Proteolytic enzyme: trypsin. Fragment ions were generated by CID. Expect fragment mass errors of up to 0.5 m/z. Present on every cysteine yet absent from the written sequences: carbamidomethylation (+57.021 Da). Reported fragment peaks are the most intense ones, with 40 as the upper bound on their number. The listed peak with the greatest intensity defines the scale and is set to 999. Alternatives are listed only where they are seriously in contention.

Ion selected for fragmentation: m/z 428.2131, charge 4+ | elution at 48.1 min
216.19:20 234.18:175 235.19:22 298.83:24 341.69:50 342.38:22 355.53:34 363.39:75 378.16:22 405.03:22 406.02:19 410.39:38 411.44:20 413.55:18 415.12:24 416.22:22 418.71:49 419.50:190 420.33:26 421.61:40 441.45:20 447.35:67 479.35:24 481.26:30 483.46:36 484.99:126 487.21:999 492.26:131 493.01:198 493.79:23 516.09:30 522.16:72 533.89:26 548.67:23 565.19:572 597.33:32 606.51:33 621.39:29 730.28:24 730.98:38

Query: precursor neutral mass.
Take the m/z, subtract 1.00728, multiply what remains by 4, and you get 1708.823 Da.

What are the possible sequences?
QEIKDIEEGRYDSK [99%]

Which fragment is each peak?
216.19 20 ?
234.18 175 y(2)
235.19 22 ?
298.83 24 ?
341.69 50 ?
342.38 22 ?
355.53 34 ?
363.39 75 ?
378.16 22 ?
405.03 22 ?
406.02 19 ?
410.39 38 ?
411.44 20 ?
413.55 18 ?
415.12 24 ?
416.22 22 ?
418.71 49 ?
419.50 190 ?
420.33 26 ?
421.61 40 ?
441.45 20 ?
447.35 67 ?
479.35 24 ?
481.26 30 b(4)-H2O
483.46 36 ?
484.99 126 y(12)+++ or b(8)-NH3++
487.21 999 ?
492.26 131 y(8)++
493.01 198 ?
493.79 23 ?
516.09 30 ?
522.16 72 ?
533.89 26 ?
548.67 23 ?
565.19 572 ?
597.33 32 ?
606.51 33 y(10)++
621.39 29 ?
730.28 24 ?
730.98 38 ?

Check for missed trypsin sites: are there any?
Count: 2. Location: after K4 and R10.

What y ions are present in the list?
y2, y8 and y10.